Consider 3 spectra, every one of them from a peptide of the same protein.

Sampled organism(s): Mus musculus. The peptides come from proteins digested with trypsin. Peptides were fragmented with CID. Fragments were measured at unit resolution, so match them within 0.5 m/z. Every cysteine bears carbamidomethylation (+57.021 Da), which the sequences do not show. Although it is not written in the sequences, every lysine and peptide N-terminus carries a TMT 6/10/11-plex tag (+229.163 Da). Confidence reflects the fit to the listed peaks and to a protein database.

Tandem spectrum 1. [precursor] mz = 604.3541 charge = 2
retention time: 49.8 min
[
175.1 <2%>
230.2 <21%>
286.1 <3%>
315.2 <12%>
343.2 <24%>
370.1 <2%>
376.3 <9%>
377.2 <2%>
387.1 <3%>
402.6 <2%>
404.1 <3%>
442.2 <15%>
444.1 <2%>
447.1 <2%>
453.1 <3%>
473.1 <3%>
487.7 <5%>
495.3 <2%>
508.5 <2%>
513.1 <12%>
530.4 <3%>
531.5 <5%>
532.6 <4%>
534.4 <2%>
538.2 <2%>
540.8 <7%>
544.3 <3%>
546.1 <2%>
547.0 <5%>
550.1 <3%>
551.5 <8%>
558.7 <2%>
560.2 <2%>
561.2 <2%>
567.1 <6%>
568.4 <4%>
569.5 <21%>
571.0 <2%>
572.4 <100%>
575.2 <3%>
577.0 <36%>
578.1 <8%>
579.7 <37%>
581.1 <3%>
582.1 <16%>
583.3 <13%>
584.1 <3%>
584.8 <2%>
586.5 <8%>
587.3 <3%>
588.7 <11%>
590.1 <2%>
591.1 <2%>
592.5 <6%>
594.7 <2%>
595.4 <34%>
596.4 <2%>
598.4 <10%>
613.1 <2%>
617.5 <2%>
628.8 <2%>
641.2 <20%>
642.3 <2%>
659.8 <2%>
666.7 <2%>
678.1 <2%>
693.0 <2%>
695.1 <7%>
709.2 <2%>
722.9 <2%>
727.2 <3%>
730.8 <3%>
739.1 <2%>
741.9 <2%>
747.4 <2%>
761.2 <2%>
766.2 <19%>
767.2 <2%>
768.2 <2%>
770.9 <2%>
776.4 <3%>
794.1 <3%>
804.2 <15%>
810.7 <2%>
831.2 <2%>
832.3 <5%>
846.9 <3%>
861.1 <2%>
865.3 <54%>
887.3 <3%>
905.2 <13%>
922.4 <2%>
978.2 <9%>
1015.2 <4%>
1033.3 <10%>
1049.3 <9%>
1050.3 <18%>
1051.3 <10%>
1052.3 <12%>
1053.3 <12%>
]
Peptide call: IVAQYTQR - 0.99
Identified fragments: y1 175.1 | a1 315.2 | b1 343.2 | y3-17 387.1 | y3 404.1 | b2 442.2 | b3-18 495.3 | b3 513.1 | y4-17 550.1 | y4 567.1 | precursor-18^2 595.4 | b4 641.2 | b4 13C 642.3 | y5 695.1 | y6 766.2 | y6 13C 767.2 | b5 804.2 | y7 865.3 | b6-18 887.3 | b6 905.2 | b7 1033.3

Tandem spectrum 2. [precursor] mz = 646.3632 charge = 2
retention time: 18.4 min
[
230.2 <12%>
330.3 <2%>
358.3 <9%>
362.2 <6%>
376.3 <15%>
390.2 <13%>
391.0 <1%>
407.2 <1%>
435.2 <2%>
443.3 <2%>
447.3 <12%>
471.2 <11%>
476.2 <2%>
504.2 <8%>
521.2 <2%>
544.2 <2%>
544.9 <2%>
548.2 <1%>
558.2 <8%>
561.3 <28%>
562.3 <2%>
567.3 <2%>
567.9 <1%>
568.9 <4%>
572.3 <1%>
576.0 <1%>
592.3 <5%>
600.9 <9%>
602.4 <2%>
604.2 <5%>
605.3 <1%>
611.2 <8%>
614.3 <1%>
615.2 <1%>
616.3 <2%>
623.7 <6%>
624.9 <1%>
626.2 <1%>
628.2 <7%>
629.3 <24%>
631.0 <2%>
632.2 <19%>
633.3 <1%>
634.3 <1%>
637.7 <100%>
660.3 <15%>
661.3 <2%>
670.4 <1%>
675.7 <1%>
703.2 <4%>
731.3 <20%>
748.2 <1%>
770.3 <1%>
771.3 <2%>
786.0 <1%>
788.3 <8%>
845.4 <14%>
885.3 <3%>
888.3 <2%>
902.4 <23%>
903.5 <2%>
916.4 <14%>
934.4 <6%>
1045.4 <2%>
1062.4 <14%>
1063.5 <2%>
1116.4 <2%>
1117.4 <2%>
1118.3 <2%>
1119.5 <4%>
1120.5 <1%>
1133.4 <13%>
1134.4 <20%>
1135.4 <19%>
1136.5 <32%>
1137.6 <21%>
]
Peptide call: CNQVNAK - 0.99
Identified fragments: y1-18 358.3 | a1 362.2 | y1 376.3 | b1 390.2 | b1 13C 391.0 | y2 447.3 | b2 504.2 | y3-17 544.2 | y3 561.3 | y3 13C 562.3 | a3 604.2 | b3 632.2 | b3 13C 633.3 | precursor-18^2 637.7 | y4 660.3 | y4 13C 661.3 | b4 731.3 | b5 845.4 | y6 902.4 | y6 13C 903.5 | b6 916.4

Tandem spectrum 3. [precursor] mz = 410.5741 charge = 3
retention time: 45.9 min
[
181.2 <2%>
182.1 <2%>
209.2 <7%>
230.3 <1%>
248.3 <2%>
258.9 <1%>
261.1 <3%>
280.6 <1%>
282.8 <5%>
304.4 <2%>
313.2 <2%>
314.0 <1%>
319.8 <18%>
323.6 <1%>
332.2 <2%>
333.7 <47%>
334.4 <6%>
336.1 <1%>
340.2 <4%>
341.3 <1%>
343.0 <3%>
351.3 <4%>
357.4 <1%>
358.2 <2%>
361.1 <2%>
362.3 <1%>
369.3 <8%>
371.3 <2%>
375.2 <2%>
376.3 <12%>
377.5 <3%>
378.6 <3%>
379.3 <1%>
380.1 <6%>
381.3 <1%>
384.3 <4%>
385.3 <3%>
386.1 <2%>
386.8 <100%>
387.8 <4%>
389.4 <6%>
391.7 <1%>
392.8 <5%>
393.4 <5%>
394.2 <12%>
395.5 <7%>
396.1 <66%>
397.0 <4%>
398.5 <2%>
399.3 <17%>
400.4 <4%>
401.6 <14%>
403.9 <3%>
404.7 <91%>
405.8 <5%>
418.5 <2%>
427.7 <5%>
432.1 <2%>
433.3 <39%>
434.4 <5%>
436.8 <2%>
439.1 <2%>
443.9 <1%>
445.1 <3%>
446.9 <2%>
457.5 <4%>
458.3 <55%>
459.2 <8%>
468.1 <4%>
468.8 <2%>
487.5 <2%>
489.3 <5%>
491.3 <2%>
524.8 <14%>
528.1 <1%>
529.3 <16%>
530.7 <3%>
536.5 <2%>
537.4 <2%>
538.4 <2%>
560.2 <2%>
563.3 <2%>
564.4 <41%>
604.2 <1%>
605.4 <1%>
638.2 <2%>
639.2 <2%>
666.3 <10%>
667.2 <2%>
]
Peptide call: LDAHMGK - 0.99
Identified fragments: b4^2 333.7 | y1 376.3 | y5^2 386.8 | b5^2 399.3 | precursor-18^3 404.7 | b6^2 427.7 | y2 433.3 | y2 13C 434.4 | b2 458.3 | b2 13C 459.2 | b3 529.3 | y3 564.4 | b4 666.3 | b4 13C 667.2

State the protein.
Superkiller complex protein 3 (Skic3, F8VPK0).